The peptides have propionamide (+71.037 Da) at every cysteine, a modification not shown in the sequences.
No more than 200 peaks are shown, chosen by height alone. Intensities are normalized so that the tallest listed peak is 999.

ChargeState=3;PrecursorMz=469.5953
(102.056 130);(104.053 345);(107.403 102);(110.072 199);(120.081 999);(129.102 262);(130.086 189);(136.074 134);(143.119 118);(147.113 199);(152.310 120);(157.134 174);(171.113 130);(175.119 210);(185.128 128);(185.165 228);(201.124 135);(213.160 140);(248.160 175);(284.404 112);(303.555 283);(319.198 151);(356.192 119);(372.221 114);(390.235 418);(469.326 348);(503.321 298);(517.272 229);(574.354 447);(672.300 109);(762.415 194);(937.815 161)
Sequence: VLEVGFGMAIAATK
Confidence: firm, 99%
PTMs: none
Explained intensity: 65%
Organism: Bos taurus
Residues whose order the peaks leave open: V1-L2, E3-F6, G7-M8
Fragment matches: imm F (120.081) | y6 (574.354) | y4 (390.235) | imm M (104.053) | y5 (503.321) | y1-H2O (129.102) | a2 (185.165) | y1 (147.113) | y8 (762.415) | y1-NH3 (130.086) | y2 (248.160) | internal AI-CO (157.134) | y3 (319.198) | b2 (213.160) | imm E (102.056) | internal AI (185.128) | y4-H2O (372.221)

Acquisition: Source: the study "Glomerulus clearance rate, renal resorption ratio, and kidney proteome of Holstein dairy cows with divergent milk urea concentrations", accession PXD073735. The sample was sourced from Bos taurus. The sample was digested using trypsin. The instrument was Q Exactive HF.